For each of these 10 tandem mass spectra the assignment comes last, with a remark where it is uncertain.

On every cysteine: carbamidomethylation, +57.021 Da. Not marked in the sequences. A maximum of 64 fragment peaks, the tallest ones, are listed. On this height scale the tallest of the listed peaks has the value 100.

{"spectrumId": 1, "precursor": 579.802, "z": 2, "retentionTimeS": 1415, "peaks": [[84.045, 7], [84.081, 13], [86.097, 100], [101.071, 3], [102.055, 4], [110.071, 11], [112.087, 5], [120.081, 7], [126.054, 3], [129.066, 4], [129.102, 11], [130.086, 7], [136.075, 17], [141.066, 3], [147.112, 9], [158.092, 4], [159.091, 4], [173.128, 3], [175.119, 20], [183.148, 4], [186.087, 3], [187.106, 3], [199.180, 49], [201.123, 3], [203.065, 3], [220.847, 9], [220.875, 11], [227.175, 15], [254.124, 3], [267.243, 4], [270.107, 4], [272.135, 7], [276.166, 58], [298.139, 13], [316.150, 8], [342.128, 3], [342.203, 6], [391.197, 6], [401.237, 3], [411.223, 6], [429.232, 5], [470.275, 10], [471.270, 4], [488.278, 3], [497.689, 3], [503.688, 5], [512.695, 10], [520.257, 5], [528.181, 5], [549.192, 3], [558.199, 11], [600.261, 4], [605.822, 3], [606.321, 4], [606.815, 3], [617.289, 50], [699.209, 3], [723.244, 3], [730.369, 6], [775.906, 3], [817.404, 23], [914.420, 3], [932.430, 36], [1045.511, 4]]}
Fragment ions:
147.112,y1
617.289,y5
730.369,y6
817.404,y7
932.430,y8
1045.511,y9
227.175,b2
342.203,b3
429.232,b4
129.102,y1-H2O
130.086,y1-NH3
600.261,y5-NH3
914.420,y8-H2O
411.223,b4-H2O
199.180,a2
401.237,a4
173.128,int SI-CO
201.123,int SI
203.065,int DS
298.139,int IDS-H2O
316.150,int IDS
84.081,imm K-NH3
86.097,imm L/I
120.081,imm F
Plausible peptides:
  IIDSIDSFVK with a sodium ion in place of a proton (+21.982 Da) (unlocalised): fairly high, 90%

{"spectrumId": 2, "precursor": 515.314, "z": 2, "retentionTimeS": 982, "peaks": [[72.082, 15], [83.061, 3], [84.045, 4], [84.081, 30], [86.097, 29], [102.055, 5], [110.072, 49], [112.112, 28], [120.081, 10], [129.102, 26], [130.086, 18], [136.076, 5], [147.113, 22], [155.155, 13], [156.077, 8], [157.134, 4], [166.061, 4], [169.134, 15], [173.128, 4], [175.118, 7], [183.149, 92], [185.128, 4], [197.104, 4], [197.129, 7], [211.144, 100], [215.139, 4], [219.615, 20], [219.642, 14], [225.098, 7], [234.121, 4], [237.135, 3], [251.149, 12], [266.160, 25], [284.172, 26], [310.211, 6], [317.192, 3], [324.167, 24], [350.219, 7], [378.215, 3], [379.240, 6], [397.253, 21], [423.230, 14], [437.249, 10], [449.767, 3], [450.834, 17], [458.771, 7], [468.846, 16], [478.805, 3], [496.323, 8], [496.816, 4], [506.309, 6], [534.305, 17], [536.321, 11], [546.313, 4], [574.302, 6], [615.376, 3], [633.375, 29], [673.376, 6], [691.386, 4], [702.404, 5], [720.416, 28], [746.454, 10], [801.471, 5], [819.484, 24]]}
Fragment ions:
147.113,y1
284.172,y2
397.253,y3
534.305,y4
496.323,b4
633.375,b5
317.192,b5 2+
746.454,b6
129.102,y1-H2O
130.086,y1-NH3
266.160,y2-H2O
506.309,p-H2O 2+
84.081,imm K-NH3
86.097,imm L/I
110.072,imm H
Plausible peptides:
  (+42.01)-LIINHIHK: medium, 80%

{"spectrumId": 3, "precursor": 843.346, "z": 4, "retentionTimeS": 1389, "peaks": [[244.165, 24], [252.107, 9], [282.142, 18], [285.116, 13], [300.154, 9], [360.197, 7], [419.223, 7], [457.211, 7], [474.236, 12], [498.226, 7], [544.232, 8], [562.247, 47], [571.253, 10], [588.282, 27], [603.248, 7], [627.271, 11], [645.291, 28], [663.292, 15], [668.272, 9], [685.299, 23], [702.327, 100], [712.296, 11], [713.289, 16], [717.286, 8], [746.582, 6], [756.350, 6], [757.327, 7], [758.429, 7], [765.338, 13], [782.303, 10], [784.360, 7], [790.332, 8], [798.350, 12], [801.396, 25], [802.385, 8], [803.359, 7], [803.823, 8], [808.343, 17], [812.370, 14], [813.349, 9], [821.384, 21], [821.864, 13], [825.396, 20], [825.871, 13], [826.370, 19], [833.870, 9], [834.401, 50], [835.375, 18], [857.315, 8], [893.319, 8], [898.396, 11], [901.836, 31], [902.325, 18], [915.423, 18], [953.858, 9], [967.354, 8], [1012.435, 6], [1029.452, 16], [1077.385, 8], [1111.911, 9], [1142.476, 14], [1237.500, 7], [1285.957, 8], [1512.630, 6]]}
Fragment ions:
360.197,y3
474.236,y4
588.282,y5
702.327,y6
801.396,y7
915.423,y8
953.858,y17 2+
603.248,b5
717.286,b6
1237.500,b11
901.836,b16 2+
967.354,b17 2+
1077.385,b19 2+
457.211,y4-NH3
571.253,y5-NH3
685.299,y6-NH3
784.360,y7-NH3
898.396,y8-NH3
1012.435,y9-NH3
285.116,b3-H2O
893.319,b16-NH3 2+
1111.911,b20-H2O 2+
Plausible peptides:
  NSTYHNSTSNMNINADMYGSTNNVNNNANR and a calcium ion in place of two protons (+37.947 Da), position not fixed by the fragments: low, 40%

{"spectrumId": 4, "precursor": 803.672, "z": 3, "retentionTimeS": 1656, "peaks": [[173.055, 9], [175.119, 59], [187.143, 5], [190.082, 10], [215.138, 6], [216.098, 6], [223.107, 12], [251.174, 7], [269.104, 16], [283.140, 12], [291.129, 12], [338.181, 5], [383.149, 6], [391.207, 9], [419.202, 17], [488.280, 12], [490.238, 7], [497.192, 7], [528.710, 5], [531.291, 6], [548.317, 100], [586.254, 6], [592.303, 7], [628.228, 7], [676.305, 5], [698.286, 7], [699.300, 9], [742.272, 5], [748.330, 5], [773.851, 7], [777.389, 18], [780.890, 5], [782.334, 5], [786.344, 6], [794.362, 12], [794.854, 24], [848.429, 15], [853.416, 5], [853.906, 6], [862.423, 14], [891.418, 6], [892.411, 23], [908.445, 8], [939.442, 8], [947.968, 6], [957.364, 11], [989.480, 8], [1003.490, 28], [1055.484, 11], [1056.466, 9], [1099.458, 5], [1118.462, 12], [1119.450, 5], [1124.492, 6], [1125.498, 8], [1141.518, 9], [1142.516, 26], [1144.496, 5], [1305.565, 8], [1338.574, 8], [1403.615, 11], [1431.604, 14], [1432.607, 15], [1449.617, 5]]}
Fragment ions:
175.119,y1
338.181,y2
548.317,y4
777.389,y6
892.411,y7
1055.484,y8
1142.516,y9
1305.565,y10
269.104,b2
383.149,b3
497.192,b4
628.228,b5
742.272,b6
957.364,b8
531.291,y4-NH3
1124.492,y9-H2O
216.098,int NT
1125.498,y9-H2O iso1
Plausible peptides:
  MHNNMNTNFYSYN(+0.98)NDPIYR: high, 98%

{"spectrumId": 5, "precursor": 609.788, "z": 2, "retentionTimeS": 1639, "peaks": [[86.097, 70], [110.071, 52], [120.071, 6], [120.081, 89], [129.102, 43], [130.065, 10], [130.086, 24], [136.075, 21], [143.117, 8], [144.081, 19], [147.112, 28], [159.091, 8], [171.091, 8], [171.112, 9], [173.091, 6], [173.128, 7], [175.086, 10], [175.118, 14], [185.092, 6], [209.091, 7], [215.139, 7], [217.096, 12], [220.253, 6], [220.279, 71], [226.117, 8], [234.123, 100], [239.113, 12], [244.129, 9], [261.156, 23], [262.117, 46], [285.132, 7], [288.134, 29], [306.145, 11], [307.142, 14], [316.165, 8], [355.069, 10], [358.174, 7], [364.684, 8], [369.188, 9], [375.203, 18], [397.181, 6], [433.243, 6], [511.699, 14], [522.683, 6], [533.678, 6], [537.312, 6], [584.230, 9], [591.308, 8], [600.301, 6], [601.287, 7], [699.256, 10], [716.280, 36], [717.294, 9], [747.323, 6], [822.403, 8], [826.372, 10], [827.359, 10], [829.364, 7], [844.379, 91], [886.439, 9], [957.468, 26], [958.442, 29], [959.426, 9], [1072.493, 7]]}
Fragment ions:
147.112,y1
261.156,y2
747.323,y6
844.379,y7
957.468,y8
262.117,b2
375.203,b3
958.442,b8
129.102,y1-H2O
130.086,y1-NH3
244.129,y2-NH3
826.372,y7-H2O
827.359,y7-NH3
358.174,b3-NH3
234.123,a2
601.287,p-NH3 2+
584.230,int PYVSD(+21.98)
86.097,imm L/I
120.081,imm F
136.075,imm Y
Plausible peptides:
  NFLPYVSDNK + a sodium ion in place of a proton (+21.982 Da) (site open): fairly high, 90%

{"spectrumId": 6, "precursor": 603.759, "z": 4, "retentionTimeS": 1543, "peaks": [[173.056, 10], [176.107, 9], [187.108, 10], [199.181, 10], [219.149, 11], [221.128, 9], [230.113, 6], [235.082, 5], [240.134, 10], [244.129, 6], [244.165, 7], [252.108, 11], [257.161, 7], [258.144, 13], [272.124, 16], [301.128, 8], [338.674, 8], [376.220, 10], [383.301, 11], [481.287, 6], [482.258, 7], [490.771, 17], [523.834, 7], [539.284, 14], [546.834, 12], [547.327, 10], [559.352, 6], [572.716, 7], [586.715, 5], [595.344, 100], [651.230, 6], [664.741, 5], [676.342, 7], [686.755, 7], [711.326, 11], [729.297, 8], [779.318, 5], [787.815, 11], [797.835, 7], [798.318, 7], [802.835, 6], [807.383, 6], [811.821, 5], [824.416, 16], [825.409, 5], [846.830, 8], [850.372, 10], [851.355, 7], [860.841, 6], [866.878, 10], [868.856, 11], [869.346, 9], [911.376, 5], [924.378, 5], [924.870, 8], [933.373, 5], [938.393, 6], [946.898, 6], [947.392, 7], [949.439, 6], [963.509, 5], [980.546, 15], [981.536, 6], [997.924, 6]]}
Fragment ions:
376.220,y3
539.284,y4
676.342,y5
338.674,y5 2+
866.878,y14 2+
946.898,y15 2+
173.056,b2
272.124,b3
651.230,b11 2+
686.755,b12 2+
811.821,b14 2+
868.856,b15 2+
257.161,y2-H2O
258.144,y2-NH3
938.393,y15-NH3 2+
244.129,a3
947.392,y15 2+ iso1
Plausible peptides:
  GDVFTCSVMHEALHNHYTQK with a calcium ion in place of two protons (+37.947 Da); the site is not settled: fairly high, 90%

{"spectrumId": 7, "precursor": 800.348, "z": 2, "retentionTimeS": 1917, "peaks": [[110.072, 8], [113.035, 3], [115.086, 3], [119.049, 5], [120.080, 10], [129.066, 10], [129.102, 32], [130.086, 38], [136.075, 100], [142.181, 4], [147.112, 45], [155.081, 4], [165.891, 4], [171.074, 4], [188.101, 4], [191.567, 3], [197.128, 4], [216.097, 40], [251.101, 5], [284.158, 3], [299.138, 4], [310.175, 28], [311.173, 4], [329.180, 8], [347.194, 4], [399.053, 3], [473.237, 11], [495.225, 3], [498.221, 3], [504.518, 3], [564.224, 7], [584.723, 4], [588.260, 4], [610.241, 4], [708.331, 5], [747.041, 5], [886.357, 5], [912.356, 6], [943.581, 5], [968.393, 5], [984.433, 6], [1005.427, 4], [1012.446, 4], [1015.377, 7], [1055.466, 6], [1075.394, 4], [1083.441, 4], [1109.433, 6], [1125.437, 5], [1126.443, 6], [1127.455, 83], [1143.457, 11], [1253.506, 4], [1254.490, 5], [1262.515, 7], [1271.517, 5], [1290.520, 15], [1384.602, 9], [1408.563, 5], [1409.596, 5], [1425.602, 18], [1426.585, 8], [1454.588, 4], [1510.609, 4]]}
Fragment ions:
147.112,y1
310.175,y2
473.237,y3
588.260,y4
886.357,y6
1143.457,y8
1271.517,y9
1384.602,y10
216.097,b2
329.180,b3
1127.455,b9
1290.520,b10
129.102,y1-H2O
130.086,y1-NH3
1125.437,y8-H2O
1126.443,y8-NH3
1253.506,y9-H2O
1254.490,y9-NH3
311.173,b3-H2O
188.101,a2
120.080,imm F
136.075,imm Y
Plausible peptides:
  TNLQQEFEDYYK + a sodium ion in place of a proton (+21.982 Da) (site open): fairly high, 90%

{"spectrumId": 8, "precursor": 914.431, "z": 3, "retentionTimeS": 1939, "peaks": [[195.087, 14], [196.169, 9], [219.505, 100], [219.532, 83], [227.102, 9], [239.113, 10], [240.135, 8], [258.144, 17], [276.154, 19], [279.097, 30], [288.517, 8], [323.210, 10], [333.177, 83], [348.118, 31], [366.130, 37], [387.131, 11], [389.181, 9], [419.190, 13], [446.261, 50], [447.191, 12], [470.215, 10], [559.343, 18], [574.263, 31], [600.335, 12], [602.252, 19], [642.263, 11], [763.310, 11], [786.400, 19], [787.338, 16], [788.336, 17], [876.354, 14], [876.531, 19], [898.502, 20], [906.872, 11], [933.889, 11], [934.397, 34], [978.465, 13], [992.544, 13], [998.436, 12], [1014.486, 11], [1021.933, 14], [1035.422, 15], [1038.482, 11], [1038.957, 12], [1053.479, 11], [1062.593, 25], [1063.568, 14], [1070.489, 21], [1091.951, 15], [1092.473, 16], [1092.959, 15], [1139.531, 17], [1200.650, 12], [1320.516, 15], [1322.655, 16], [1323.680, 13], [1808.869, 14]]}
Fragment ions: -
Plausible peptides: unidentified

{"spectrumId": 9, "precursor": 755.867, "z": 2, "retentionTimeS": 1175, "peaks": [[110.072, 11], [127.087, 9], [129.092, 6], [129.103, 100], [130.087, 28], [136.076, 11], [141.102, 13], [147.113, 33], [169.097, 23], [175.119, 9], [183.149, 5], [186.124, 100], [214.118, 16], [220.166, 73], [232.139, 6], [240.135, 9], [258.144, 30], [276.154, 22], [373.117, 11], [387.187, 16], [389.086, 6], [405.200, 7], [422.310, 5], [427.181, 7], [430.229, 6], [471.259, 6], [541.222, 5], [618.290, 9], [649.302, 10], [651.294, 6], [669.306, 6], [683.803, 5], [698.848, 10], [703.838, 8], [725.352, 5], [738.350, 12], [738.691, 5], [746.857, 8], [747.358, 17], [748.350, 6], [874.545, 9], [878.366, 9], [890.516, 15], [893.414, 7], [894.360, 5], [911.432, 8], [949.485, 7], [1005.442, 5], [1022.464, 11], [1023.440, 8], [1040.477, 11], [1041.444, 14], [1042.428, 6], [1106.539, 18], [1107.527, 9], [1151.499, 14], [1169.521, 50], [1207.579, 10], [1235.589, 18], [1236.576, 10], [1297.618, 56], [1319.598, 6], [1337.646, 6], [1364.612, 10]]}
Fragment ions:
147.113,y1
276.154,y2
405.200,y3
911.432,y7
1040.477,y8
1169.521,y9
1297.618,y10
649.302,y10 2+
698.848,y11 2+
214.118,b2
471.259,b4
1106.539,b9
1235.589,b10
618.290,b10 2+
1364.612,b11
129.103,y1-H2O
130.087,y1-NH3
258.144,y2-H2O
387.187,y3-H2O
893.414,y7-H2O
1022.464,y8-H2O
1023.440,y8-NH3
1151.499,y9-H2O
186.124,a2
1207.579,a10
746.857,p-H2O 2+
747.358,p-NH3 2+
Plausible peptides:
  NVKEEEILEEEK and a sodium ion in place of a proton (+21.982 Da), position not fixed by the fragments: fairly high, 90%

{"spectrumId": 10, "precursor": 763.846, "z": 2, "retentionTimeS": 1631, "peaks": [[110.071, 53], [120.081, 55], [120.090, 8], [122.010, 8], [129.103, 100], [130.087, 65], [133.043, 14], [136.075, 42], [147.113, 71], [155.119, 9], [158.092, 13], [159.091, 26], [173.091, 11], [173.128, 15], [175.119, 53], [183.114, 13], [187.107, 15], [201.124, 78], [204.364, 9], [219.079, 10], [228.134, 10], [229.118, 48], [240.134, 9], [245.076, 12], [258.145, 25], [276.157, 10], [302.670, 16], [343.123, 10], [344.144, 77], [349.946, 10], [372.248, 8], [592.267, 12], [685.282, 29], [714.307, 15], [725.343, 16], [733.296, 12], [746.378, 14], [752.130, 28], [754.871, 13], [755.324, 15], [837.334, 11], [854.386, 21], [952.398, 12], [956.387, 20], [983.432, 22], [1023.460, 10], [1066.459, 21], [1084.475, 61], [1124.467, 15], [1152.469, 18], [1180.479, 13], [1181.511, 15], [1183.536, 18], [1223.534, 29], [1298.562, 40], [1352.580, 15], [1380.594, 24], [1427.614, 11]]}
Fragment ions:
147.113,y1
276.157,y2
725.343,y6
854.386,y7
983.432,y8
1084.475,y9
1183.536,y10
592.267,y10 2+
1298.562,y11
1427.614,y12
714.307,y12 2+
229.118,b2
344.144,b3
1066.459,b9
1180.479,b10
1380.594,b12
129.103,y1-H2O
130.087,y1-NH3
258.145,y2-H2O
201.124,a2
1352.580,a12
755.324,p-NH3 2+
245.076,int ED
Plausible peptides:
  VEDVTEELENAEK, carrying a sodium ion in place of a proton (+21.982 Da) at an undetermined site: fairly high, 90%

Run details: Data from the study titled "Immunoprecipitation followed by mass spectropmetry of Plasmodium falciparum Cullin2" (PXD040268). Source species: Plasmodium falciparum 3D7. Recorded for this sample: material: asexual blood-stage parasites (saponin-isolated); genotype: PfCullin-2-cDDHA knock-in (HA-tagged); treatment: bait PfCullin-2-HA; extract: anti-HA immunoprecipitate. The digesting enzyme was trypsin. Fragment spectra were generated by HCD and measured on Q Exactive HF.